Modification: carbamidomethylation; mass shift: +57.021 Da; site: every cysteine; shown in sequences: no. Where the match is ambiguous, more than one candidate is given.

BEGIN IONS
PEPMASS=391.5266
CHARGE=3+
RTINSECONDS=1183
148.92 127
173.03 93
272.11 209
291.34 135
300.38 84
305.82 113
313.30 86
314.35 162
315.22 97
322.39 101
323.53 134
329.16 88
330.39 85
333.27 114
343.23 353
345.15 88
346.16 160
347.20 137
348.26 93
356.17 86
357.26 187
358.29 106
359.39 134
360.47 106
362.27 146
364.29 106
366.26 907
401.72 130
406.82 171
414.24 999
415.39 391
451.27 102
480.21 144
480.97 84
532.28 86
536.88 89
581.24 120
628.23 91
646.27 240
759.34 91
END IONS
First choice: SGRDDDIAAPR
Estimated confidence: high, 90%
Mods: none
Elemental formula: C46H77N17O19
Calculated monoisotopic mass: 1171.5582 Da
Error: -0.2 ppm
Share of listed intensity explained: 39%
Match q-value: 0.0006
Stretches of unproven order: S1-D6, P10-R11
Annotation: y4+ (414.24), y4+ isotope (415.39), y3+ (343.23), b6+ (646.27), y2+ (272.11), b8-H2O++ (406.82), b6++ (323.53), b9++ (451.27), b7+ (759.34)

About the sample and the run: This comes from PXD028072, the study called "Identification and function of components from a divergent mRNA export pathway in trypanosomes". The specimen is from Trypanosoma cruzi Dm28c. The sample: strain: Dm28c; genotype: wild type. Digestion of the proteins employed trypsin. Instrument used: LTQ Orbitrap XL ETD. Fragment m/z values are accurate only to about 0.5.